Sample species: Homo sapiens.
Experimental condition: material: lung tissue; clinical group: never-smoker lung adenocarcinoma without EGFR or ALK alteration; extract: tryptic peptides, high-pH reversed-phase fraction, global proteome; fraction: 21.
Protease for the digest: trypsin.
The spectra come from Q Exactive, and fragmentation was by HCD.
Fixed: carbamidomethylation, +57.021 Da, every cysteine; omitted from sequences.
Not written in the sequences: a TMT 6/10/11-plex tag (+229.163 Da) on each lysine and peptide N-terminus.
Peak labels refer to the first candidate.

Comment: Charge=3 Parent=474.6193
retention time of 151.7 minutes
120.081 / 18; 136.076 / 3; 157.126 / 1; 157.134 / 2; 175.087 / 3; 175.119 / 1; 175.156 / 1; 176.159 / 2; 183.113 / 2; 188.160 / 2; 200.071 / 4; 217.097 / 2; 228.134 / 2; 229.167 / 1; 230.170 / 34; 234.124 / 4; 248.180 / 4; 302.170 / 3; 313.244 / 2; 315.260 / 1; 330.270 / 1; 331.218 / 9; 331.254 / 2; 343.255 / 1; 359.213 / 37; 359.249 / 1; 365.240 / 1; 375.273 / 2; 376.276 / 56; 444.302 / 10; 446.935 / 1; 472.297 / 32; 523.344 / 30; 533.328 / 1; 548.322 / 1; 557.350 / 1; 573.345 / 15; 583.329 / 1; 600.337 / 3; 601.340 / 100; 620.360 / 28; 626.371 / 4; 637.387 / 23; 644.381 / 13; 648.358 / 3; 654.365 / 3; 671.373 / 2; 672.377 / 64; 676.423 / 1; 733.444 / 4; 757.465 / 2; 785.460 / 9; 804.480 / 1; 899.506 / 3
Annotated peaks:
immonium F	120.081
int. LN	228.134
intact tag	230.170
a1	331.218
b1	359.213
y1-NH3	359.249
y1	376.276
a2	444.302
b2	472.297
y2	523.344
a3	573.345
b3-H2O	583.329
b3	601.340
y3-NH3	620.360
y3	637.387
a4	644.381
b4-H2O	654.365
b4	672.377
y4-NH3	733.444
a5	757.465
b5	785.460
y5-NH3	804.480
b6	899.506
Ranking: {"EIEALNFK": "99%"}
Mods: only the fixed ones; Explained intensity: 88%; Cleavages seen: 7 of 7; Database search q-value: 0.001; Protein: Unconventional myosin-Vc (MYO5C, Q9NQX4); Species: Homo sapiens; Neutral mass: 1420.836 Da